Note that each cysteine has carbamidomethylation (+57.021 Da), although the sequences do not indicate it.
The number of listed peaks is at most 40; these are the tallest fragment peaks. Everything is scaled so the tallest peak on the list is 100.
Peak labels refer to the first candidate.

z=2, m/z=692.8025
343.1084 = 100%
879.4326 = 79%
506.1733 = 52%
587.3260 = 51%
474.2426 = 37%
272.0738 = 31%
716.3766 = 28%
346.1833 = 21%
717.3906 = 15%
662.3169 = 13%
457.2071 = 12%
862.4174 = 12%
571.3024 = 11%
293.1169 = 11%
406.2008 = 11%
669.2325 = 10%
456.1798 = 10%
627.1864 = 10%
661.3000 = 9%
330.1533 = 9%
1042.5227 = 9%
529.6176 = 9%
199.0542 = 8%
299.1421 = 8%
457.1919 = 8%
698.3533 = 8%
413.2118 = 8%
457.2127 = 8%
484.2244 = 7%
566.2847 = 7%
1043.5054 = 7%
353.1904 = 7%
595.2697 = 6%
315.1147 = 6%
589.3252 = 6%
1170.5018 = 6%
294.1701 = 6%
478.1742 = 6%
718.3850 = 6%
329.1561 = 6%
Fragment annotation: 346.1833 y(3), 474.2426 y(4), 587.3260 y(5), 294.1701 y(5)(2+), 716.3766 y(6), 879.4326 y(7), 272.0738 b(2), 343.1084 b(3), 506.1733 b(4), 669.2325 b(5), 329.1561 y(3)-17, 457.2127 y(4)-17, 698.3533 y(6)-18, 862.4174 y(7)-17, 315.1147 a(3), 478.1742 a(4), 406.2008 internal YEL, 456.1798 internal YYE
Top candidate: CQ(-nh3)AYYELQGNR
ID confidence: 75%
Precursor neutral mass: 1383.590 Da

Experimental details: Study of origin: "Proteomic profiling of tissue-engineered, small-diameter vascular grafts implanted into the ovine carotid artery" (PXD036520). Material from Ovis aries was analysed. Proteolysis was carried out with trypsin. Which instrument? timsTOF Pro.